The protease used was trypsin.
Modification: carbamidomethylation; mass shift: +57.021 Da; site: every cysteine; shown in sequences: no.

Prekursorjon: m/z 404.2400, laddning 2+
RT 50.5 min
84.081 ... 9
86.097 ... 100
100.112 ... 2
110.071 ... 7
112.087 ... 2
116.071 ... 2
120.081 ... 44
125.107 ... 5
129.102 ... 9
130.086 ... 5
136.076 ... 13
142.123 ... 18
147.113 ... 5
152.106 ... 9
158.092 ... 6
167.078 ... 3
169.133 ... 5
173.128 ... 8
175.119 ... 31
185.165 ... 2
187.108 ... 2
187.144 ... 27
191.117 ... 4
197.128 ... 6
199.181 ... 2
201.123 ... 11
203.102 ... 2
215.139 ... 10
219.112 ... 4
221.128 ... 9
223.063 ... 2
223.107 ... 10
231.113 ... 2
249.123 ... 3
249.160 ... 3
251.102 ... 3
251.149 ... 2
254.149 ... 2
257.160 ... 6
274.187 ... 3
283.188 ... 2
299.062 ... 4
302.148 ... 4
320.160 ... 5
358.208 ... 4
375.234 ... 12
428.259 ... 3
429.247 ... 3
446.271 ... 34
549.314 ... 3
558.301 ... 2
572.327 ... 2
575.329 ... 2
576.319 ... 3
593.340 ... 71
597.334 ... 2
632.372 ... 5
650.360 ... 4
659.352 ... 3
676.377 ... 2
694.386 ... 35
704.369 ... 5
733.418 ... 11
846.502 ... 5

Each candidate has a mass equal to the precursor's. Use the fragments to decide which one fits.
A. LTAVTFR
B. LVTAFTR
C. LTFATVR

Final answer: C, LTFATVR.

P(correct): 0.99
Identified fragments:
- imm. L/I, 86.097
- imm. R-NH3, 112.087
- imm. F, 120.081
- y1-NH3, 158.092
- int TV-CO, 173.128
- y1, 175.119
- a2, 187.144
- int FA-CO, 191.117
- b2-H2O, 197.128
- int TV, 201.123
- b2, 215.139
- int FA, 219.112
- int TF-CO, 221.128
- int TF-H2O, 231.113
- int TF, 249.123
- y2-NH3, 257.160
- y2, 274.187
- int TFA-H2O, 302.148
- int TFA, 320.160
- y3-NH3, 358.208
- y3, 375.234
- y4-H2O, 428.259
- y4-NH3, 429.247
- y4, 446.271
- y5-H2O, 575.329
- y5-NH3, 576.319
- y5, 593.340
- y6-H2O, 676.377
- y6, 694.386